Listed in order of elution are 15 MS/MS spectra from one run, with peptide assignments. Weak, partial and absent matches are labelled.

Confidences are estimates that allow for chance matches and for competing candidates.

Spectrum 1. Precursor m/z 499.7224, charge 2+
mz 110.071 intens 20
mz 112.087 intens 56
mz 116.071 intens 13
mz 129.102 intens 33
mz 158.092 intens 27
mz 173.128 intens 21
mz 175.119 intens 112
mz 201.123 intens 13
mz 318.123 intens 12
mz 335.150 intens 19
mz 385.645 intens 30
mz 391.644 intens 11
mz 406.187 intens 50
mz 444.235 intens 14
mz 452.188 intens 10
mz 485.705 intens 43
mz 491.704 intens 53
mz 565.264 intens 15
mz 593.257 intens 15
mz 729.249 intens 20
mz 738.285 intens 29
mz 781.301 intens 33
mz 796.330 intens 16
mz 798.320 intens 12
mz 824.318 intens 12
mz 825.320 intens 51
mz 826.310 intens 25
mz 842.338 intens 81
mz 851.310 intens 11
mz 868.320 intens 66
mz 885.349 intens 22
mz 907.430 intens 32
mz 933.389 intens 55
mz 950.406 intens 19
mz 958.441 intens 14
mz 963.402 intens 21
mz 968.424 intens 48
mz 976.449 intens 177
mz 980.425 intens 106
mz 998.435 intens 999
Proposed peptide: LSGSPEAC(cam)R + a sodium ion in place of a proton (+21.982 Da) (site open), probability 90%
Protein: Large ribosomal subunit protein bL25 (rplY, A0AA87TEQ7)
Peak identities: y1 (175.119), y2 (335.150), y3 (406.187), y7 (798.320), y8 (885.349), b2 (201.123), b6 (593.257), b8 (824.318), y1-NH3 (158.092), y2-NH3 (318.123), y8-NH3 (868.320), a2 (173.128), a8 (796.330), precursor (998.435), imm R-NH3 (112.087)

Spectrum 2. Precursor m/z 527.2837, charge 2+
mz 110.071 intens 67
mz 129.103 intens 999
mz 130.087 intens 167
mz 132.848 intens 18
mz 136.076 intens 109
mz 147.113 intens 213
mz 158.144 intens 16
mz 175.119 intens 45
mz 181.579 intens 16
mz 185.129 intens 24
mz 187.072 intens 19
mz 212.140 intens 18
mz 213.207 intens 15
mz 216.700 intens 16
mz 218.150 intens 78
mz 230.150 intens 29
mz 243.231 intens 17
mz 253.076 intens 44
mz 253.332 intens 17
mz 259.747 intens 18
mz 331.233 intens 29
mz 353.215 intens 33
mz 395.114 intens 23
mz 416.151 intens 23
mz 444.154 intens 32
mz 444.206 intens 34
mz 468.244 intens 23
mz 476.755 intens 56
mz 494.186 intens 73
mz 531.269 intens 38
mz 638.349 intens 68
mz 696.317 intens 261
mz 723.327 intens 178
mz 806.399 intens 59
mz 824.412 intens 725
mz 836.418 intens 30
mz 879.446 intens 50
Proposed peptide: TKGEAVDLAK with a sodium ion in place of a proton (+21.982 Da) (unlocalised), probability 90%
Protein: Triosephosphate isomerase (tpiA, A0AA87TG34)
Peak identities: y1 (147.113), y2 (218.150), y3 (331.233), y4 (468.244), y6 (638.349), y8 (824.412), y9(2+) (476.755), b2 (230.150), b7 (723.327), b8 (836.418), y1-H2O (129.103), y1-NH3 (130.087), y8-H2O (806.399), b2-H2O (212.140), int(LA) (185.129), int(GE) (187.072)

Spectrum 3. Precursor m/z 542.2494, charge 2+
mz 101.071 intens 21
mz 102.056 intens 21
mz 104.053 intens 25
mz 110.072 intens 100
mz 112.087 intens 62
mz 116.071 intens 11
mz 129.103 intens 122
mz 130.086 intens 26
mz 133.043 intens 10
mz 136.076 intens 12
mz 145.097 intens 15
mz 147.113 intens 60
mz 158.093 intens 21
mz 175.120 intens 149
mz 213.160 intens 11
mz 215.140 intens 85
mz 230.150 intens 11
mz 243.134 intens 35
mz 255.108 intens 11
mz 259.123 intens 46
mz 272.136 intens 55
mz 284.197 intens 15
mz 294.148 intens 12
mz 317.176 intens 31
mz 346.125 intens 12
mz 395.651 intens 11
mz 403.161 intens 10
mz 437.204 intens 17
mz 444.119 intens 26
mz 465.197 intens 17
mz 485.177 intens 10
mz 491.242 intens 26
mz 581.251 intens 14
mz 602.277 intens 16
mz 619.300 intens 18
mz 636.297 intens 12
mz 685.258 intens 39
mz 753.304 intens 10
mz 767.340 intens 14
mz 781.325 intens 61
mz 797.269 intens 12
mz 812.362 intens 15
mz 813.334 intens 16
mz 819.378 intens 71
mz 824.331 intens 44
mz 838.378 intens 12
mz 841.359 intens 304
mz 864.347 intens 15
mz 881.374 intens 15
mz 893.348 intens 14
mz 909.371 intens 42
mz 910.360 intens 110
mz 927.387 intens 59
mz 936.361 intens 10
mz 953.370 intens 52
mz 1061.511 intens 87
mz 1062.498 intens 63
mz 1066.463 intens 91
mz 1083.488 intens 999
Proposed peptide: IEAEQAMNR with a sodium ion in place of a proton (+21.982 Da) (unlocalised), probability 90%
Protein: DUF4398 domain-containing protein (HMPREF9195_01441, A0AA87NM54)
Peak identities: y1 (175.120), y4 (491.242), y5 (619.300), y7 (841.359), b2 (243.134), b4 (465.197), b8 (909.371), y1-NH3 (158.093), y2-NH3 (272.136), y5-NH3 (602.277), y6-NH3 (753.304), y7-NH3 (824.331), y8-NH3 (953.370), a2 (215.140), a4 (437.204), precursor (1083.488), imm Q (101.071), imm E (102.056), imm M (104.053), imm R-NH3 (112.087)

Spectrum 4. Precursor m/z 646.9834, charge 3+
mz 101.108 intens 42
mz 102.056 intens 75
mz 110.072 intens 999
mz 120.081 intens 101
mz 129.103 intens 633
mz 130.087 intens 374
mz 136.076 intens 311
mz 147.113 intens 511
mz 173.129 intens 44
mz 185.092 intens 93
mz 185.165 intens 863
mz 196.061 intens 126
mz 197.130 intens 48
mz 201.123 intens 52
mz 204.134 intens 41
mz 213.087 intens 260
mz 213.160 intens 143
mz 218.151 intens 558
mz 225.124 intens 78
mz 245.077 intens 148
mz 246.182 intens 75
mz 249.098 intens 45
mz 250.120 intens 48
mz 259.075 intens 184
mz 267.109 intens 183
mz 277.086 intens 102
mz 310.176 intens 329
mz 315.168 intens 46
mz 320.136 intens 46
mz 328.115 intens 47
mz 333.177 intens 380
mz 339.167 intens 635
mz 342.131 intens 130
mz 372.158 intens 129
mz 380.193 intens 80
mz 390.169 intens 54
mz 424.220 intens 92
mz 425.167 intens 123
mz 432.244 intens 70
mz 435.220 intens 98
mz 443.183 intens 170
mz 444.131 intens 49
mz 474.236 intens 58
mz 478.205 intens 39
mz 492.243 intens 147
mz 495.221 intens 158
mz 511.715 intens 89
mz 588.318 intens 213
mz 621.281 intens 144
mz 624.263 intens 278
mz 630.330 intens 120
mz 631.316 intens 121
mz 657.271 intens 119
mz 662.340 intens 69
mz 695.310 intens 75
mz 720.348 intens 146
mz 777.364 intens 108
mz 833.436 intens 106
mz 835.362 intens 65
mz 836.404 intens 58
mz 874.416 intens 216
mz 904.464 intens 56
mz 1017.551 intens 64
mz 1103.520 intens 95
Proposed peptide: LVDEIHEAGTPDETVN(deam)AK, probability 99%
Calculated monoisotopic mass: 1937.9218 Da | Share of listed intensity explained: 61% | Protein: Glutaconyl-CoA decarboxylase subunit alpha (HMPREF9195_01433, A0AA87TER5)
Peak identities: y1 (147.113), y2 (218.151), y3 (333.177), y4 (432.244), y6 (662.340), y7 (777.364), y8 (874.416), y11 (1103.520), b2 (213.160), y1-H2O (129.103), y1-NH3 (130.087), y2-NH3 (201.123), y3-H2O (315.168), b3-H2O (310.176), a2 (185.165), int(PD-CO) (185.092), int(PD) (213.087), int(DE) (245.077), int(HE-H2O) (249.098), int(HE) (267.109), int(PDE) (342.131), int(EIH) (380.193), int(DEIH) (495.221), int(PDETVN(deam)) (657.271), imm K (101.108), imm E (102.056), imm H (110.072)

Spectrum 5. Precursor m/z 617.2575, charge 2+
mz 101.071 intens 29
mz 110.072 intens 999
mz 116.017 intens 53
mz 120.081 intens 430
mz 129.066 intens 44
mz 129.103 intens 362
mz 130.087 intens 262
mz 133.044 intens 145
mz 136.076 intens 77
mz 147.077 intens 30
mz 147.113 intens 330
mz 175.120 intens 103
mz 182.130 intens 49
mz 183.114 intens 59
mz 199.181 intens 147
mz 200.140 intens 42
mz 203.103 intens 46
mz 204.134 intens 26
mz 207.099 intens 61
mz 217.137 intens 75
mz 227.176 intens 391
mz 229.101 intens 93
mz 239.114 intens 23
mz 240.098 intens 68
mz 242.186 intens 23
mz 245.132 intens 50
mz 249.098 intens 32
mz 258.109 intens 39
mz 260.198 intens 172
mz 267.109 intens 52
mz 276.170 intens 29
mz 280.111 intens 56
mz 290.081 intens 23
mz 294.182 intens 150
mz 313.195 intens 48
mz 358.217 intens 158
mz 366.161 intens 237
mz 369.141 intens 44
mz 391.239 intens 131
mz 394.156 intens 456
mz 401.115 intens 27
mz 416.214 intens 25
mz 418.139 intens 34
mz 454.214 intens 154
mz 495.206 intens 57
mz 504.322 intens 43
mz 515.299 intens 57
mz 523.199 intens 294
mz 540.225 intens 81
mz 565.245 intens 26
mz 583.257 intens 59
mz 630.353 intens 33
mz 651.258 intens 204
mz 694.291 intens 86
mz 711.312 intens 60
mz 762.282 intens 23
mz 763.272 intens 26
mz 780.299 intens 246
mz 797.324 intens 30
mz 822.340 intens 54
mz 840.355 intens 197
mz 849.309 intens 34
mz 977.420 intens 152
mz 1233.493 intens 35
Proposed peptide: C(pyrocam)LHEQEC(cam)FK, probability 75%
Peak identities: y1 (147.113), y2 (294.182), y3 (454.214), y4 (583.257), y5 (711.312), y6 (840.355), y7 (977.420), b3 (394.156), b4 (523.199), b5 (651.258), b6 (780.299), y1-H2O (129.103), y1-NH3 (130.087), y2-H2O (276.170), y4-H2O (565.245), y5-NH3 (694.291), y6-H2O (822.340), b6-H2O (762.282), b6-NH3 (763.272), a1 (116.017), a2 (229.101), a3 (366.161), a4 (495.206), int(HE-CO) (239.114), int(EQ-H2O) (240.098), int(HE-H2O) (249.098), int(EQ) (258.109), int(HE) (267.109), int(EC(cam)) (290.081), int(QEC(cam)) (418.139), imm Q (101.071), imm H (110.072), imm F (120.081), imm C(cam) (133.044)

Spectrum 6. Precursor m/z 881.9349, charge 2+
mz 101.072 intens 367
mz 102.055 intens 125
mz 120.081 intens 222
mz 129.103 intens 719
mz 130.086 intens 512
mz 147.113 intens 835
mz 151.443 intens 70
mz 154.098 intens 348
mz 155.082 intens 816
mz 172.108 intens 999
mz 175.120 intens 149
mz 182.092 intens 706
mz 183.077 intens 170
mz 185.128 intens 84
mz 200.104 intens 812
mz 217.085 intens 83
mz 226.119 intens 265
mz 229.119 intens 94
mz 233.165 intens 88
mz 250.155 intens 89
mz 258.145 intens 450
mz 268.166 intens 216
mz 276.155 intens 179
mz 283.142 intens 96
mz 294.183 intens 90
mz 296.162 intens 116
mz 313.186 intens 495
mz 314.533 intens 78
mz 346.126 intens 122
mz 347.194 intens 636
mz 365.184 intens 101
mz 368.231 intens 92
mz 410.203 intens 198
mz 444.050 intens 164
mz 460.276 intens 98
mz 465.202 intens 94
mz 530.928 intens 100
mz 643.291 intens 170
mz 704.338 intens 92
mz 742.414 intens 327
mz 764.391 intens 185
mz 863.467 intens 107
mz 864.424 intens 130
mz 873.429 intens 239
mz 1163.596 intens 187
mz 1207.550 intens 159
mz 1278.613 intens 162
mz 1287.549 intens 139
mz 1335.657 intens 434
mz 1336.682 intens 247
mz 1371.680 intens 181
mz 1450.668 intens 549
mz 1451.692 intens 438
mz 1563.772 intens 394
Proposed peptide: no reliable match

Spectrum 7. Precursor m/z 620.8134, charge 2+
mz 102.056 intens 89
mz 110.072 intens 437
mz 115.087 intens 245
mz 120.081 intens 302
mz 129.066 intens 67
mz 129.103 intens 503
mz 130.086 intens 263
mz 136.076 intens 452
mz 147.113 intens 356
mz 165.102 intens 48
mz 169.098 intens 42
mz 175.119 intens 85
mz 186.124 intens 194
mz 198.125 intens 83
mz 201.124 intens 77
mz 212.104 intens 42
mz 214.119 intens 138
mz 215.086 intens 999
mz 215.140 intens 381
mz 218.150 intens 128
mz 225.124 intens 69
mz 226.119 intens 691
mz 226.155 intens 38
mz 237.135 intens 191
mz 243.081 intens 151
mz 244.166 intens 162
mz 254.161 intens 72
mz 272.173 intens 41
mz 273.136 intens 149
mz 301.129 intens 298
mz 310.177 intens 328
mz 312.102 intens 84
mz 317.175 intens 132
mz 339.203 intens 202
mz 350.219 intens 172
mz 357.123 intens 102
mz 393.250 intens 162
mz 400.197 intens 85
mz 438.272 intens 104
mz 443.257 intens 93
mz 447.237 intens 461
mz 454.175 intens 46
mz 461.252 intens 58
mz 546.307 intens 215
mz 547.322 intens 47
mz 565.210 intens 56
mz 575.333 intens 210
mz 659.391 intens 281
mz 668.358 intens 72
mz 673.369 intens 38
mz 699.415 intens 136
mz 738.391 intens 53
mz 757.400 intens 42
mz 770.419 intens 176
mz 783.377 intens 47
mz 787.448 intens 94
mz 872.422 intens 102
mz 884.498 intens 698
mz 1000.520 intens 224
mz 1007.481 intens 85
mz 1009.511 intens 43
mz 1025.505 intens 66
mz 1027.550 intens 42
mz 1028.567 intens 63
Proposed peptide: C(pyrocam)VNPQIVHYK, probability 75%
Peak identities: y1 (147.113), y2 (310.177), y3 (447.237), y4 (546.307), y5 (659.391), y6 (787.448), y7 (884.498), b2 (243.081), b3 (357.123), b4 (454.175), y1-H2O (129.103), y1-NH3 (130.086), y6-NH3 (770.419), b5-NH3 (565.210), a2 (215.086), int(VN-CO) (186.124), int(PQ-CO) (198.125), int(NP) (212.104), int(VN) (214.119), int(PQ) (226.119), int(VH) (237.135), int(HY-CO) (273.136), int(HY) (301.129), int(PQI) (339.203), int(IVH) (350.219), int(VHY) (400.197), int(PQIV) (438.272), int(PQIVH) (575.333), int(PQIVHY) (738.391), imm H (110.072), imm Y (136.076)

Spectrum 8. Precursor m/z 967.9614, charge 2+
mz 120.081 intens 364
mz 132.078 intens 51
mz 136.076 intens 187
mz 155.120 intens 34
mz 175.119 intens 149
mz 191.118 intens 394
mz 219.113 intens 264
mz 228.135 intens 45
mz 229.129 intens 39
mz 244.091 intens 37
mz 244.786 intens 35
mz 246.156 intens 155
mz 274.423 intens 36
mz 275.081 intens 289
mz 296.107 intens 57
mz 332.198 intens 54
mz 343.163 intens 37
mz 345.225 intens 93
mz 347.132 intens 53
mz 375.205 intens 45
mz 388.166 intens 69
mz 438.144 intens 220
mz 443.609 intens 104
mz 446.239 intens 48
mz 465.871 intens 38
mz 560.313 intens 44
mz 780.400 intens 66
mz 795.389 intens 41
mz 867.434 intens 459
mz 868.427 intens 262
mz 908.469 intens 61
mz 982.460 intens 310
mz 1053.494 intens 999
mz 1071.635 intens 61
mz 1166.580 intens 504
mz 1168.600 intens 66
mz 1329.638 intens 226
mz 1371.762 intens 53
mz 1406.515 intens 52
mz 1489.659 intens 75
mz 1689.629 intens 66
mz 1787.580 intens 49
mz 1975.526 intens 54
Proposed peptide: AFINC(cam)YIAN(deam)SGYTNVAR, probability 99%
Calculated monoisotopic mass: 1933.8992 Da | Share of listed intensity explained: 80% | Protein: Glutaconate CoA-transferase subunit A (HMPREF9195_01431, A0AA87NU66)
Peak identities: y1 (175.119), y2 (246.156), y3 (345.225), y5 (560.313), y7 (780.400), y8 (867.434), y9 (982.460), y10 (1053.494), y11 (1166.580), y12 (1329.638), y13 (1489.659), b2 (219.113), b3 (332.198), b4 (446.239), y2-NH3 (229.129), a2 (191.118), int(IN) (228.135), int(NC(cam)) (275.081), int(FIN) (375.205), int(INC(cam)) (388.166), int(NC(cam)Y) (438.144), imm F (120.081), imm Y (136.076)

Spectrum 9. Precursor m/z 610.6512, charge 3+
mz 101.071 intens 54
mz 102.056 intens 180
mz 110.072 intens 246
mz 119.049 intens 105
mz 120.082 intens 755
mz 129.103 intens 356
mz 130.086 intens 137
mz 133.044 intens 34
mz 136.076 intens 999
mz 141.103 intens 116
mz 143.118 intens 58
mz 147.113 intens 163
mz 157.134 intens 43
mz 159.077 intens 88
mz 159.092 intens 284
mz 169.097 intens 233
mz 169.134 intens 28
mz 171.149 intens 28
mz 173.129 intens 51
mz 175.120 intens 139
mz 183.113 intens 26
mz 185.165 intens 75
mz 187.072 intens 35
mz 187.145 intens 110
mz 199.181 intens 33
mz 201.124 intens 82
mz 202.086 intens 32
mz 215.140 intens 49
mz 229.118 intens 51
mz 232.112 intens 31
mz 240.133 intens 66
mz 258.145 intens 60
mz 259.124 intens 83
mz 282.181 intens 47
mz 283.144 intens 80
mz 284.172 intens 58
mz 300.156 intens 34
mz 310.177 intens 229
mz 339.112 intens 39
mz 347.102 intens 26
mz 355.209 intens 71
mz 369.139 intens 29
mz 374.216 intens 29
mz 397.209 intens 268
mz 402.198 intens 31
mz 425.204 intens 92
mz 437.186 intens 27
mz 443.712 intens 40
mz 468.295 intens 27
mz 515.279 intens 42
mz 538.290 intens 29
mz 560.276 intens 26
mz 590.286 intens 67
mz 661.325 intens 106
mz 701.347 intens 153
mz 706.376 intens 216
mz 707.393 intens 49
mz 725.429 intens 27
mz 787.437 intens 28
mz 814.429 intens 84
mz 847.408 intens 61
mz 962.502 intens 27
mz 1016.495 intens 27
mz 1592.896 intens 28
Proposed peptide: KASDIEGIFYPAIDYK, probability 99%
Calculated monoisotopic mass: 1828.9247 Da | Share of listed intensity explained: 65% | Protein: Pyruvate, phosphate dikinase (HMPREF9195_01459, A0AA87NQM2)
Peak identities: y1 (147.113), y2 (310.177), y3 (425.204), y4 (538.290), y6 (706.376), b4 (402.198), b5 (515.279), b5(2+) (258.145), b7 (701.347), b8 (814.429), y1-H2O (129.103), y1-NH3 (130.086), b2-NH3 (183.113), int(PA-CO) (141.103), int(AS) (159.077), int(PA) (169.097), int(EG) (187.072), int(DI-CO) (201.124), int(DI) (229.118), int(PAI) (282.181), int(IEG) (300.156), int(PAID) (397.209), imm E (102.056), imm F (120.082), imm Y (136.076)

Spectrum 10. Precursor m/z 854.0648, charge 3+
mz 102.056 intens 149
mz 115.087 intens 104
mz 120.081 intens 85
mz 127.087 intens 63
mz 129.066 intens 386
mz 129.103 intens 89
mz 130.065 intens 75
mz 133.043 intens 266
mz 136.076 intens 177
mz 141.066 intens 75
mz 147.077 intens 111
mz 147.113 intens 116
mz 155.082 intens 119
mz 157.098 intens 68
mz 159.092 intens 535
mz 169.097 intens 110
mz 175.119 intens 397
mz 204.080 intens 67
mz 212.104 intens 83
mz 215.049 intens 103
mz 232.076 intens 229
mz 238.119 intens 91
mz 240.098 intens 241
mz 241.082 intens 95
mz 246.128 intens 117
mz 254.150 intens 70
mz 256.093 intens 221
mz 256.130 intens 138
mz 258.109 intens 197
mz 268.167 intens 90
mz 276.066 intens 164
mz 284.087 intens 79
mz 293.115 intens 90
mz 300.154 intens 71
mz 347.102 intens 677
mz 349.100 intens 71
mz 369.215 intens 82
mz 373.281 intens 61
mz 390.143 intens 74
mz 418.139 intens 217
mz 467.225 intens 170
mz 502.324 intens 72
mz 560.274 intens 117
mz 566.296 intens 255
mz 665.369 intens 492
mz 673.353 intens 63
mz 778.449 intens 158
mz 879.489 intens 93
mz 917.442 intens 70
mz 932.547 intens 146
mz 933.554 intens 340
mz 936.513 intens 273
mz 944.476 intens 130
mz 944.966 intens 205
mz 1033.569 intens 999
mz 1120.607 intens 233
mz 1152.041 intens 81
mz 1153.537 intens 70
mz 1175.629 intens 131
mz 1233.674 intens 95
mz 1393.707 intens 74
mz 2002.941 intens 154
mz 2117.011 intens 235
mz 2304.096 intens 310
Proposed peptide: EQWNDGSNTLC(cam)ISPGTIVVYER and a sodium ion in place of a proton (+21.982 Da), position not fixed by the fragments, probability 90%
Protein: Arginine deiminase (arcA, A0AA87TEY8)
Peak identities: y1 (175.119), y3 (467.225), y4 (566.296), y5 (665.369), y6 (778.449), y7 (879.489), y8 (936.513), y9 (1033.569), y10 (1120.607), y11 (1233.674), y12 (1393.707), y18 (2002.941), y19 (2117.011), y20(2+) (1152.041), b2 (258.109), b2-H2O (240.098), b2-NH3 (241.082), a1 (102.056), int(PG-CO) (127.087), int(PG) (155.082), int(PGT-H2O) (238.119), int(PGT) (256.130), int(YE) (293.115), int(PGTI) (369.215), imm C(cam) (133.043), imm Y (136.076), imm W (159.092)

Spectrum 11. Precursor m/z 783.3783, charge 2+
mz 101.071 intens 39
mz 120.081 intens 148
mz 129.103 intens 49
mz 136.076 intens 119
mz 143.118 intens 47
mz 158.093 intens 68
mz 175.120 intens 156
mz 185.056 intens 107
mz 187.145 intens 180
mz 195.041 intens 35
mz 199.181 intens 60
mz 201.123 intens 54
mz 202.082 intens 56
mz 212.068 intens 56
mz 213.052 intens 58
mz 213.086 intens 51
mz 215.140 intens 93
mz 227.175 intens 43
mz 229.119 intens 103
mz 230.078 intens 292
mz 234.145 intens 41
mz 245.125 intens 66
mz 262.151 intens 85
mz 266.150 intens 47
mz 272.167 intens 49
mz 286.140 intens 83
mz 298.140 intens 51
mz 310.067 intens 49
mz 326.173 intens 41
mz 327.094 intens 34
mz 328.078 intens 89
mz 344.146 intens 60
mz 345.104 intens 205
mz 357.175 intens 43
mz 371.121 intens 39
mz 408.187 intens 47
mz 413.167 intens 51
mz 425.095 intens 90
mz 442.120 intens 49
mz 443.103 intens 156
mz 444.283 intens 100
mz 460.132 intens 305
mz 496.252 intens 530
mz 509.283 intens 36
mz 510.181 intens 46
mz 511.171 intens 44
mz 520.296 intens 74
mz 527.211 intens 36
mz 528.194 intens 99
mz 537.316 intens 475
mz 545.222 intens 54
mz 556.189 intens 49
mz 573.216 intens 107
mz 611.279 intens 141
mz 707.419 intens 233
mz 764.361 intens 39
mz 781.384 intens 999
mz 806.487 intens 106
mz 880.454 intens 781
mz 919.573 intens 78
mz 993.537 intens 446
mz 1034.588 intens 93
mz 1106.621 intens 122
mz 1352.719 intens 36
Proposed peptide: DNDDLLVGLDAYSR, probability 99%
Calculated monoisotopic mass: 1564.7369 Da | Share of listed intensity explained: 68% | Protein: Outer membrane lipoprotein BamD-like domain-containing protein (HMPREF9195_01498, A0AA87TEJ1)
Peak identities: y1 (175.120), y2 (262.151), y4 (496.252), y5 (611.279), y7 (781.384), y8 (880.454), y9 (993.537), y10 (1106.621), b2 (230.078), b3 (345.104), b4 (460.132), b5 (573.216), y1-NH3 (158.093), y2-NH3 (245.125), y3-NH3 (408.187), y7-NH3 (764.361), b2-H2O (212.068), b2-NH3 (213.052), b3-H2O (327.094), b3-NH3 (328.078), b4-H2O (442.120), b4-NH3 (443.103), b5-NH3 (556.189), a2 (202.082), a5 (545.222), int(LL-CO) (199.181), int(DL-CO) (201.123), int(LL) (227.175), int(DL) (229.119), int(GLD) (286.140), int(DDL) (344.146), int(GLDA) (357.175), imm Y (136.076)

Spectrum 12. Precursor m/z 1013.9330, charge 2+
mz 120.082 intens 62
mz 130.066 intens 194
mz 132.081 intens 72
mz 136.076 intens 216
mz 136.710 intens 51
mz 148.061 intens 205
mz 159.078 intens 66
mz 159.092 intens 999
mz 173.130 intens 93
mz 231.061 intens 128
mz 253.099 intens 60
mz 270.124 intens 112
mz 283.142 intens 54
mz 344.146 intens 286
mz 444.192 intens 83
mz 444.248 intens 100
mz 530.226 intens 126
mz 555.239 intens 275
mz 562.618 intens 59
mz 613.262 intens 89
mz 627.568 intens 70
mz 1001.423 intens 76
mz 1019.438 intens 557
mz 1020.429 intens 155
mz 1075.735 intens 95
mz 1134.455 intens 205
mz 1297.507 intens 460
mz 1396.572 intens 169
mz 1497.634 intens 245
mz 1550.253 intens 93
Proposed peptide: DDIWTVYDYSVDNLGTE, carrying a sodium ion in place of a proton (+21.982 Da) at an undetermined site, probability 90%
Protein: DUF4878 domain-containing protein (HMPREF9195_01816, A0AA87TED2)
Peak identities: y5 (555.239), y9 (1019.438), y10 (1134.455), y11 (1297.507), y12 (1396.572), y13 (1497.634), b2 (231.061), b3 (344.146), b4 (530.226), y9-H2O (1001.423), b5-H2O (613.262), int(GT) (159.078), imm Y (136.076), imm W (159.092)

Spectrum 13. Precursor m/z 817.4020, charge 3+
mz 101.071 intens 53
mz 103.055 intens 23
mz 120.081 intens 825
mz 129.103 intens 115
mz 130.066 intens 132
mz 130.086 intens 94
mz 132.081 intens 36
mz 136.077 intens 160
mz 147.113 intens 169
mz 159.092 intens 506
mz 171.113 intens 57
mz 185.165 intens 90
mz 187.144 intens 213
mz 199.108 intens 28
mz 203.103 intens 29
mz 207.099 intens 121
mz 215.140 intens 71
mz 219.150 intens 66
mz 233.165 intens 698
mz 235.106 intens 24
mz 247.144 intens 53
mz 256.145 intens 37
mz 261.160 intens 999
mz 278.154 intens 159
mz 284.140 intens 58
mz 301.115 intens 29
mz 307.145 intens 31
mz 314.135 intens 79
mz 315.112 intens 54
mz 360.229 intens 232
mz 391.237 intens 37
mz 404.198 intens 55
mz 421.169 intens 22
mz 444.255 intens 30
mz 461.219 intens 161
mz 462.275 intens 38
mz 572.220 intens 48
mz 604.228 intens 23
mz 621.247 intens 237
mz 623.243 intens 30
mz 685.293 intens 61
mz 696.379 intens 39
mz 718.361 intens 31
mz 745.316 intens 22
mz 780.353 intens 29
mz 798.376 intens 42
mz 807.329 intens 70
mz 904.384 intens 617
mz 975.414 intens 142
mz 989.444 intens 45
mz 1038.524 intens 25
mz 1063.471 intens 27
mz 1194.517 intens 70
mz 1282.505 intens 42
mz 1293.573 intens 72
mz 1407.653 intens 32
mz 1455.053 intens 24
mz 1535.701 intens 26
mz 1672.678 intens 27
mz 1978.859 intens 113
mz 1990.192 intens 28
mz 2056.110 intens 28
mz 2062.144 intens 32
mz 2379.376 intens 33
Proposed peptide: IFVIPTDEELVMTEDAYALMK with a sodium ion in place of a proton (+21.982 Da) (unlocalised), probability 90%
Peak identities: y1 (147.113), y2 (278.154), y3 (391.237), y4 (462.275), y6 (696.379), y9 (1063.471), y10 (1194.517), y11 (1293.573), y13 (1535.701), y17(2+) (989.444), b2 (261.160), b3 (360.229), y1-H2O (129.103), y1-NH3 (130.086), a2 (233.165), int(PT-CO) (171.113), int(PT) (199.108), int(FV-CO) (219.150), int(AY) (235.106), int(FV) (247.144), int(PTD) (314.135), int(DAYA) (421.169), int(PTDEE) (572.220), imm F (120.081), imm Y (136.077)

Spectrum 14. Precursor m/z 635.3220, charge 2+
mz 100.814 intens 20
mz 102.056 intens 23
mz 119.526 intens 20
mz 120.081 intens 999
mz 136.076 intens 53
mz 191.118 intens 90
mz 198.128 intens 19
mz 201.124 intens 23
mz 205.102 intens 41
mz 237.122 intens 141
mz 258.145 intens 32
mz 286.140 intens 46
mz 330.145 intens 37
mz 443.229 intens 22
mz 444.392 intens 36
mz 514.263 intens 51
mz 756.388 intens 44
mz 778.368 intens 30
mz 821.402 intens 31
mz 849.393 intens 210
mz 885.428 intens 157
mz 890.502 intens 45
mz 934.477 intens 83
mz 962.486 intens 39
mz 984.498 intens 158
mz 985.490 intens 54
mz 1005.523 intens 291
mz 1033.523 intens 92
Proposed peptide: DGLVEIEAIAFA, carrying a sodium ion in place of a proton (+21.982 Da) at an undetermined site, probability 90%
Protein: Uncharacterized protein (HMPREF9195_02206, A0AA87NK78)
Peak identities: y2 (237.122), y7 (756.388), y8 (885.428), y9 (984.498), b3 (286.140), b7 (778.368), b8 (849.393), b9 (962.486), b10 (1033.523), a3 (258.145), a8 (821.402), a9 (934.477), a10 (1005.523), imm E (102.056), imm F (120.081)

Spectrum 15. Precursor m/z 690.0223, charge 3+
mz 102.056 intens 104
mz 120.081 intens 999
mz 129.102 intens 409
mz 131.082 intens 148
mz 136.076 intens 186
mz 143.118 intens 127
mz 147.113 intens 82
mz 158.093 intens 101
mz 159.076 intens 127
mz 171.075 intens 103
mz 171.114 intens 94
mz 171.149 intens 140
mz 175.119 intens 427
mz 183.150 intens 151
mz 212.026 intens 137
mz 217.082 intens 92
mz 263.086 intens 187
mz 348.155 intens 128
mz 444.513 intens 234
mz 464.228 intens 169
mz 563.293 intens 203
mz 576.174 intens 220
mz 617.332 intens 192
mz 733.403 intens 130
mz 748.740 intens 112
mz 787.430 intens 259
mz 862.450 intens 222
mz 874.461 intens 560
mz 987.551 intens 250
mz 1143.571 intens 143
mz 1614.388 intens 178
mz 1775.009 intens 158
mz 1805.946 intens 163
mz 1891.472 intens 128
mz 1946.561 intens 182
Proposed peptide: SAEGQFEAFILSGLEEIAR selected as M+1, probability 90%
Calculated monoisotopic mass: 2066.0320 Da | Share of listed intensity explained: 49% | Protein: Peptidase M16C associated domain-containing protein (HMPREF9195_02076, A0AA87TE74)
Peak identities: y1 (175.119), y5 (617.332), y7 (787.430), y8 (874.461), y9 (987.551), b2 (159.076), y1-NH3 (158.093), a2 (131.082), int(GL-CO) (143.118), int(GL) (171.114), int(FEA) (348.155), imm E (102.056), imm F (120.081)

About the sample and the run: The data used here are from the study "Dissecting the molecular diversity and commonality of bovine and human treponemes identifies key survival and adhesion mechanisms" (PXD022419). Sample conditions: material: cell pellet. The enzyme used for digestion was trypsin. The mass spectrometer used for acquisition was Q Exactive.